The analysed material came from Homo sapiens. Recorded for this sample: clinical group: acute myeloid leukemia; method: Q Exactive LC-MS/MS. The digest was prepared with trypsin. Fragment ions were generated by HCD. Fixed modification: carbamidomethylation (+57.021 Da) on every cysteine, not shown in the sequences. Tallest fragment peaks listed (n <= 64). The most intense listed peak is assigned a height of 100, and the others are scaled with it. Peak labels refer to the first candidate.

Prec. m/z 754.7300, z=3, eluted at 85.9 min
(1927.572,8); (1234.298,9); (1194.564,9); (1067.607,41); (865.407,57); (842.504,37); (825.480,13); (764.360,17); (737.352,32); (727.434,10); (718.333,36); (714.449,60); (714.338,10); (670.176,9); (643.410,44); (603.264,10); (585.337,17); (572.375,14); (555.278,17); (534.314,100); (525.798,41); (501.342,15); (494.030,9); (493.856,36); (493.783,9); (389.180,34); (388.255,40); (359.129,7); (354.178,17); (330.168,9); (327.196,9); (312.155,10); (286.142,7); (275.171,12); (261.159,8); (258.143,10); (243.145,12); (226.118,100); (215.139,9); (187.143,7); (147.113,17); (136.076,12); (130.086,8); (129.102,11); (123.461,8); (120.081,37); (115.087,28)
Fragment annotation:
* 147.113 = y1 +K
* 275.171 = y2 +Q
* 388.255 = y3 +L
* 501.342 = y4 +I
* 572.375 = y5 +A
* 643.410 = y6 +A
* 714.449 = y7 +A
* 842.504 = y8 +Q
* 1067.607 = y10 +PQ
* 534.314 = y10++
* 215.139 = b2 +IT
* 330.168 = b3 +D
* 555.278 = b5 +PQ
* 718.333 = b6 +Y
* 865.407 = b7 +F
* 1194.564 = b10 +LDT
* 129.102 = y1-H2O
* 130.086 = y1-NH3
* 258.143 = y2-NH3
* 825.480 = y8-NH3
* 525.798 = y10-NH3++
* 312.155 = b3-H2O
* 187.143 = a2
* 226.118 = internal PQ
* 261.159 = internal FL
* 354.178 = internal PQQ
* 389.180 = internal PQY
* 764.360 = internal PQYFLD
* 120.081 = Imm-F
* 136.076 = Imm-Y
Plausible peptides: {"ITDPQYFLDTPQQAAAILQK isolated at M+1": "90%"}
Modified residues: none | Molecular formula: C103H161N25O32 | Theoretical neutral mass: 2260.1739 Da | Intensity explained: 79% | Measured neutral mass: 2261.168 Da (M+1 peak) | Order not fixed by the main ion series: I1-T2, P4-Q5, L8-T10, P11-Q12